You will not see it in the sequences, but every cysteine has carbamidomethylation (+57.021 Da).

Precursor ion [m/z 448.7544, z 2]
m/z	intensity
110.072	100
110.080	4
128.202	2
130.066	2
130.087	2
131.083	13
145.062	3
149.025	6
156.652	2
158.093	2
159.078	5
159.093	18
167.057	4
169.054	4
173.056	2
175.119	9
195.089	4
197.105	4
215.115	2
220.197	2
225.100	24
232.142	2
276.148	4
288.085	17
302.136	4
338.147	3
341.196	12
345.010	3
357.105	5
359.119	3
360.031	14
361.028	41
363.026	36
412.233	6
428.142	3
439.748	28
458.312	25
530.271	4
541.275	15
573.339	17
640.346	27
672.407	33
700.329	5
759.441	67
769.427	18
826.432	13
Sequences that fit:
1. HSVDLIGR	almost certain, 99%
Precursor mass error: +7.4 ppm
Share of listed intensity explained: 51%
Bonds covered: 6 of 7
Source protein: tRNA (adenine(58)-N(1))-methyltransferase catalytic subunit TRMT61A (TRMT61A, Q96FX7)
Residues whose order the peaks leave open: none
Fragment annotation: imm. H 110.072; y1-NH3 158.093; y1 175.119; a2 197.105; y2-NH3 215.115; b2 225.100; y2 232.142; int SVD 302.136; p-H2O++ 439.748; y4 458.312; y5 573.339; y6 672.407; y7 759.441

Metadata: Derived from Homo sapiens. Protein cleavage by trypsin. Precursors were fragmented using HCD.